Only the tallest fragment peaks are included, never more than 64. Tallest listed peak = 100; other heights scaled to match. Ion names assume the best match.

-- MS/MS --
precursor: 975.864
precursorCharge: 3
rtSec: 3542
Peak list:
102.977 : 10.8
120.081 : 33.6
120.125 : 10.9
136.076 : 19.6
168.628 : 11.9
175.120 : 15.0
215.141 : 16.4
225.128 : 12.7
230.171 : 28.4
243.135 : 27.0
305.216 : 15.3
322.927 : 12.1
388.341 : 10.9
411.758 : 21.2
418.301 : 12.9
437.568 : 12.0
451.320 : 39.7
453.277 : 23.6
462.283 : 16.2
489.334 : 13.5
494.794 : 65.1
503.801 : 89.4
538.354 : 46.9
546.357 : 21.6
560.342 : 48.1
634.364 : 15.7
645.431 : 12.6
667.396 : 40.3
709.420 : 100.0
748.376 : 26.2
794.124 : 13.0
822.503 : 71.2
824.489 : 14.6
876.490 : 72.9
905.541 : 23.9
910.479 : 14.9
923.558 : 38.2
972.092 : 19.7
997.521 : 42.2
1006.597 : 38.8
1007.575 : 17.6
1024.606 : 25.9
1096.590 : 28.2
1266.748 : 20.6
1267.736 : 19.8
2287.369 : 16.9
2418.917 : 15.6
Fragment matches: y1 = 451.32; y2 = 538.35; y3 = 667.40; y5 = 910.48; y6 = 997.52; y7 = 1096.59; b1 = 418.30; b2 = 489.33; b3 = 546.36; b4 = 709.42; b5 = 822.50; b6 = 923.56; b7 = 1024.61; b9 = 1266.75; b6-H2O = 905.54; b7-H2O = 1006.60; int(LT) = 215.14; int(LE) = 243.14; imm. F = 120.08; imm. Y = 136.08; tag ion = 305.22
Best hit: (tmtpro)-LAGYLTTLELESSFVSNEESK(tmtpro) (high)
PTMs: a TMTpro tag on the N-terminus and a TMTpro tag on K21; Molecular formula: C118[13C]14H211N25[15N]4O44; Theoretical neutral mass: 2924.5516 Da; Explained intensity: 52%; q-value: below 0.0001; Protein's organism: Mus musculus; Residues the ladder does not order: L8-E9, L10-F14, N17-E18

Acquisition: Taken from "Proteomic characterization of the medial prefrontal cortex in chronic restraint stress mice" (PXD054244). In terms of species, the sample is from Mus musculus. Experimental condition: material: medial prefrontal cortex. Proteins were cut into peptides with trypsin. The instrument in this experiment was Orbitrap Fusion Lumos.